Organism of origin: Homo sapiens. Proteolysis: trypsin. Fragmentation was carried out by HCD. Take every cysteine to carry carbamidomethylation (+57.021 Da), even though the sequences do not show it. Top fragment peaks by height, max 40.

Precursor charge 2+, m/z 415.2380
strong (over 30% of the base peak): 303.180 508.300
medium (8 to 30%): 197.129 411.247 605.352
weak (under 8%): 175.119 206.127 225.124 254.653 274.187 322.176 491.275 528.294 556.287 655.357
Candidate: [Gln->pyro-Glu]-QLPPHVR
Confidence: 0.99
Modifications: cyclisation to pyroglutamate on the N-terminus
Explained intensity: 98%
Bonds covered: 5 of 6
Source protein: Echinoderm microtubule-associated protein-like 1 (EML1, O00423)
Organism: Homo sapiens
Labelled peaks: 303.180 -> y5(2+); 508.300 -> y4; 605.352 -> y5; 197.129 -> a2; 411.247 -> y3; 274.187 -> y2; 322.176 -> b3; 175.119 -> y1; 254.653 -> y4(2+); 556.287 -> b5; 225.124 -> b2; 655.357 -> b6; 528.294 -> a5; 491.275 -> y4-NH3